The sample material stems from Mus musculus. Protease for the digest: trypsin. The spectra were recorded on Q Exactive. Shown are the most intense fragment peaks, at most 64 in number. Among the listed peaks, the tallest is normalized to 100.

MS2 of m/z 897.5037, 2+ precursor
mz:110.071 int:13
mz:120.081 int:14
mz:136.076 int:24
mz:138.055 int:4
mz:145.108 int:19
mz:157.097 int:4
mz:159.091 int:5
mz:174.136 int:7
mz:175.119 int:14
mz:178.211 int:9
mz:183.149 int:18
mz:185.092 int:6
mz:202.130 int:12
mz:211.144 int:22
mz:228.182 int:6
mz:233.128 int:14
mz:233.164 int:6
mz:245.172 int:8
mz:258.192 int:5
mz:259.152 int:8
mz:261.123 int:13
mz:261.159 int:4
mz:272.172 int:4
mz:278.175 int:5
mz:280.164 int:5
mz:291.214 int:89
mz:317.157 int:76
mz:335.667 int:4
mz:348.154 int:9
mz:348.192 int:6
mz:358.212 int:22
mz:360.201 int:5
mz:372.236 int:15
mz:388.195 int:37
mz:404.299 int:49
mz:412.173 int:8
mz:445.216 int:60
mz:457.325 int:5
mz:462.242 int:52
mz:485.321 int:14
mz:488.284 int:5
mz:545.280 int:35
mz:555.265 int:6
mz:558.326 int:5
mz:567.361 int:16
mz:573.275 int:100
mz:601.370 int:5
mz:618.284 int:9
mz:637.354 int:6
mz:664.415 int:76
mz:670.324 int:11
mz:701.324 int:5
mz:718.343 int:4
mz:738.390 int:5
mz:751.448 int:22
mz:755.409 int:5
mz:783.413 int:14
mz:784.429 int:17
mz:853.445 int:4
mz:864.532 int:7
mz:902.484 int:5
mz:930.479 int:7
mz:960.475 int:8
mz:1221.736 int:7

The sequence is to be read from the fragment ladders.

The neutral mass of the precursor (m/z 897.5037, 2+) is 1792.993 Da.

y ions in order from the C-terminus, measured from water plus a proton (19.018):
y1 291.214: +272.196 = K(+144.10)
y2 404.299: +113.085 = L/I
y3 567.361: +163.062 = Y
y4 664.415: +97.054 = P
y5 751.448: +87.033 = S
y6 864.532: +113.084 = L/I
y ion 1221.736: +357.204 = an unresolved gap
Gap from the last y ion to MH+: 572.26 = an unresolved gap

Stepping through the b ions from the N-terminus, beginning from a proton (1.007):
b1 202.130: +201.123 = G with the terminal +144.10
b2 317.157: +115.027 = D
b3 388.195: +71.038 = A
b4 445.216: +57.021 = G
b5 573.275: +128.059 = Q
b6 670.324: +97.049 = P
b7 783.413: +113.089 = L/I
b8 930.479: +147.066 = F

The matched peptide is (itraq4)-GDAGQPLFLSPYIK(itraq4), calculated mass 1792.997 Da. The steps do not tell L from I, so the letters chosen there are not shown by the ladders.

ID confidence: 99%
What each peak is: 120.081: immonium F, 136.076: immonium Y, 145.108: intact tag, 157.097: int SP-CO, 174.136: a1, 183.149: int PL-CO, 185.092: int SP, 202.130: b1, 211.144: int PL, 233.128: int PY-CO, 233.164: int LF-CO, 261.123: int PY, 261.159: int LF, 291.214: y1, 317.157: b2, 348.154: int SPY, 348.192: int FLS, 358.212: int PLF, 360.201: a3, 388.195: b3, 404.299: y2, 445.216: b4, 545.280: a5, 555.265: b5-H2O, 558.326: int PLFLS, 567.361: y3, 573.275: b5, 664.415: y4, 670.324: b6, 751.448: y5, 783.413: b7, 864.532: y6, 902.484: a8, 930.479: b8, 1221.736: y9